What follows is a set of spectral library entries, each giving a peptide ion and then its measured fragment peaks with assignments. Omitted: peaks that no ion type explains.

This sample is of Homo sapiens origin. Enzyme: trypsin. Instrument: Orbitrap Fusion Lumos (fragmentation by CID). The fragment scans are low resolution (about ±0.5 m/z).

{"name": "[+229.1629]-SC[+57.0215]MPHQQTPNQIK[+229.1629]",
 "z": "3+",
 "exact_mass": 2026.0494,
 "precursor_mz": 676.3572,
 "peak_list": [[376.2, 36, "y1"], [377.3, 9, "y1 iso1"], [414.9, 25, "y5^2"], [486.0, 53, "b6^2"], [489.3, 16, "y2"], [490.3, 6, "y2 iso1"], [550.0, 82, "b7^2"], [591.2, 41, "b8-18^2 or b3-17"], [600.6, 100, "b8^2"], [608.2, 13, "b3"], [609.3, 6, "b3 iso1"], [617.5, 8, "y3"], [662.1, 19, "y9^2"], [731.5, 6, "y4"], [828.5, 97, "y5"], [842.4, 30, "b5"], [929.5, 20, "y6"], [1057.6, 9, "y7"]]}
Posterior probability: 99%

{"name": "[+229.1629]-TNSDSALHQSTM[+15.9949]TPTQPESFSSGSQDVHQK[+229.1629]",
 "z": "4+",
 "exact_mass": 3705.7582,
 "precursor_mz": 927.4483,
 "peak_list": [[370.9, 8, "y4^2"], [376.2, 11, "y1"], [504.3, 18, "y2"], [528.5, 23, "b8^2"], [592.5, 44, "b9^2"], [635.8, 16, "b10^2"], [641.3, 27, "y3"], [642.3, 9, "y3 iso1"], [647.3, 22, "b4"], [648.2, 10, "b4 iso1"], [686.5, 12, "b11^2"], [730.7, 9, "y18^3"], [740.5, 10, "y4"], [760.0, 25, "b12^2"], [768.5, 16, "y12^2"], [805.3, 18, "b6"], [806.3, 8, "b6 iso1"], [810.5, 41, "b13^2"], [855.5, 12, "y5"], [881.7, 100, "y14^2"], [909.7, 15, "b15^2"], [918.6, 47, "b7"], [919.4, 18, "b7 iso1"], [965.5, 17, "y6-18"], [966.4, 10, "y6-18 iso1"], [973.7, 50, "b16^2"], [996.2, 11, "y16^2"], [1044.8, 96, "y17^2"], [1055.5, 24, "b8"], [1056.5, 17, "b8 iso1"], [1086.7, 20, "b18^2"], [1095.2, 30, "y18^2"], [1127.6, 8, "y8"], [1183.7, 11, "b9"], [1184.6, 10, "b9 iso1"], [1214.5, 11, "y9"], [1219.3, 18, "y20^2"], [1262.8, 20, "y21^2"], [1301.6, 10, "y10"], [1302.6, 9, "y10 iso1"], [1319.0, 7, "b23^2"], [1534.0, 9, "b27^2"]]}
Posterior probability: 99%

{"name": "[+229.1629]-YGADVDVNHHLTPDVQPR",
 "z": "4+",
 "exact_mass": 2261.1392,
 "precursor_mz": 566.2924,
 "peak_list": [[272.2, 4, "y2"], [356.4, 60, "y6^2"], [400.2, 6, "y3"], [484.5, 12, "b11^3"], [499.3, 14, "y4"], [500.3, 5, "y4 iso1"], [518.2, 100, "b12^3"], [521.3, 5, "b3"], [543.3, 34, "y14^3"], [588.9, 9, "b14^3"], [614.3, 9, "y5"], [615.3, 5, "y5 iso1"], [636.3, 54, "b4"], [637.2, 18, "b4 iso1"], [657.7, 14, "y11^2"], [669.6, 24, "b10^2"], [711.4, 50, "y6"], [712.4, 29, "y6 iso1"], [735.3, 4, "b5"], [764.8, 29, "y13^2"], [767.6, 28, "b12-18^2"], [776.3, 13, "b12^2"], [812.4, 4, "y7"], [813.4, 3, "y7 iso1"], [850.3, 11, "b6"], [851.4, 6, "b6 iso1"]]}
Posterior probability: 99%

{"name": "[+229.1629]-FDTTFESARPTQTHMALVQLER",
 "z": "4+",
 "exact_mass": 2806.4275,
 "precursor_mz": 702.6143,
 "peak_list": [[417.3, 4, "y3"], [492.2, 8, "b2"], [545.3, 21, "y4"], [546.2, 5, "y4 iso1"], [549.0, 10, "y9^2"], [593.2, 14, "b3"], [594.0, 2, "b3 iso1"], [613.6, 15, "y16^3"], [617.3, 90, "b14^3"], [644.4, 35, "y5"], [645.4, 17, "y5 iso1"], [660.9, 59, "b15^3"], [676.3, 4, "b4-18"], [684.6, 100, "b16^3"], [722.3, 38, "b17^3"], [757.4, 34, "y6"], [758.4, 17, "y6 iso1"], [762.4, 4, "y13^2"], [806.1, 26, "b12^2"], [828.4, 78, "y7"], [829.5, 39, "y7 iso1"], [856.3, 29, "b13^2"], [925.4, 24, "b14^2"], [959.5, 38, "y8"], [960.5, 27, "y8 iso1"], [970.4, 9, "b6"], [971.4, 6, "b6 iso1"]]}
Posterior probability: 99%

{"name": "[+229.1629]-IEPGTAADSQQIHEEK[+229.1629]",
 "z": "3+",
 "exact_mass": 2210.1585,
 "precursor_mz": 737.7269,
 "peak_list": [[343.3, 9, "b1"], [376.3, 29, "y1"], [377.3, 6, "y1 iso1"], [386.3, 33, "y4^2"], [472.3, 46, "b2"], [473.3, 5, "b2 iso1"], [487.3, 5, "y2-18"], [505.4, 48, "y2"], [506.5, 5, "y2 iso1"], [536.2, 11, "b9^2"], [591.4, 6, "b10-18^2"], [614.4, 62, "y8^2"], [616.4, 10, "y3-18"], [626.3, 8, "b4"], [634.4, 66, "y3"], [635.4, 7, "y3 iso1"], [655.5, 8, "b11-18^2"], [664.3, 18, "b11^2"], [671.9, 5, "y9^2"], [707.3, 20, "y10^2"], [727.4, 11, "b5"], [771.4, 100, "y4"], [772.4, 11, "y4 iso1"], [789.6, 26, "b13^2"], [798.4, 21, "b6"], [854.0, 31, "b14^2"], [869.5, 21, "b7"], [870.4, 42, "y14^2"], [884.5, 28, "y5"], [885.5, 4, "y5 iso1"], [918.4, 13, "b15^2"], [926.0, 14, "y15-18^2"], [935.0, 7, "y15^2"], [984.5, 65, "b8"], [985.5, 10, "b8 iso1"], [995.5, 4, "y6-17"], [1012.5, 15, "y6"], [1071.5, 12, "b9"], [1199.5, 14, "b10"], [1227.6, 4, "y8"], [1327.6, 17, "b11"], [1328.6, 4, "b11 iso1"], [1440.7, 27, "b12"], [1441.6, 8, "b12 iso1"]]}
Posterior probability: 99%